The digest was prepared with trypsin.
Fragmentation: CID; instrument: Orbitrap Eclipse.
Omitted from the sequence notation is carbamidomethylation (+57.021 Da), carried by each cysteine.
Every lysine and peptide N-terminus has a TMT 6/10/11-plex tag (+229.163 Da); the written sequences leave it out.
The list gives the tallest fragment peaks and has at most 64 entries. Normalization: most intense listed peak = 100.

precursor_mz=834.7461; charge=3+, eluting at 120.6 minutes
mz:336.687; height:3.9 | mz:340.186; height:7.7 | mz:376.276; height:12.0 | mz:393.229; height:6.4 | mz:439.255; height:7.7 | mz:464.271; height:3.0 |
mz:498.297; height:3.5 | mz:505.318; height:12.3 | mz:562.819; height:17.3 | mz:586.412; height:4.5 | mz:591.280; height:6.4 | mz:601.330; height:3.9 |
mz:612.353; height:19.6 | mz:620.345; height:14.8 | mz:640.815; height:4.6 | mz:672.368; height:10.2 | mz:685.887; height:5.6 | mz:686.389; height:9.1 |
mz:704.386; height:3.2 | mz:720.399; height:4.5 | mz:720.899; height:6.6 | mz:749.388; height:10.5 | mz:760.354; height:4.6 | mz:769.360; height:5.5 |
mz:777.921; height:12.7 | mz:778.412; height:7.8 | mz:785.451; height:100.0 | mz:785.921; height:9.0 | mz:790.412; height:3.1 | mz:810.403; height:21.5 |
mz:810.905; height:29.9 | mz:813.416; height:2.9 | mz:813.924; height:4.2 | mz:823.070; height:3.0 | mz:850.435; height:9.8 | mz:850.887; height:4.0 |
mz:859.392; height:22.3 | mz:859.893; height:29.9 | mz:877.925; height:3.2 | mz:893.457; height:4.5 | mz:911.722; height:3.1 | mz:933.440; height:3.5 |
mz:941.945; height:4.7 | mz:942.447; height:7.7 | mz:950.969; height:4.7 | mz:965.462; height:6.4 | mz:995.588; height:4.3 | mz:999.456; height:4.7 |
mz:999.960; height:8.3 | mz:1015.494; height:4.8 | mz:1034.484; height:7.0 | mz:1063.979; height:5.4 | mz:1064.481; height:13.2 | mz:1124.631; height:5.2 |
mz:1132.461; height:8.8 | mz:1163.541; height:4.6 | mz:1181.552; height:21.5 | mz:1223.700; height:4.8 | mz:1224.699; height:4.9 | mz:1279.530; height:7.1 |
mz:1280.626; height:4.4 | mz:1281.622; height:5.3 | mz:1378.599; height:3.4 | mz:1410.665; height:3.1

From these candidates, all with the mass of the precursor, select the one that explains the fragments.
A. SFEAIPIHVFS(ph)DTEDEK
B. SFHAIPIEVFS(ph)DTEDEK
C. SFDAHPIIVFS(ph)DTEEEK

B, that is, SFHAIPIEVFS(ph)DTEDEK.

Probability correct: 99%
Ions assigned:
ion	m/z
b5	785.451
y12-98^2+ isotope	810.905
y12^2+ isotope	859.893
y12^2+	859.392
y12-98^2+	810.403
y8-98	1181.552
b9^2+	612.353
b8^2+	562.819
y3	620.345
b16^2+ isotope	1064.481
y2	505.318
y1	376.276
y4	749.388
b4	672.368
y5	850.435
b10^2+ isotope	686.389
y7	1132.461
b15^2+ isotope	999.960
int. PIEV	439.255
int. PIE	340.186
y14-18^2+	942.447
y8	1279.530
y7-98	1034.484
b11-98^2+ isotope	720.899
y8-98^2+	591.280
b5^2+	393.229
y6	965.462
b10^2+	685.887
b16^2+	1063.979
y9-98 isotope	1281.622
b8	1124.631
b9 isotope	1224.699
b9	1223.700
b14^2+	941.945
b15^2+	999.456
y9-98^2+	640.815
b11-98^2+	720.399
y9-98	1280.626
b7	995.588
y12-17^2+	850.887
b3	601.330
b4^2+	336.687
b7^2+	498.297
y9	1378.599
b2	464.271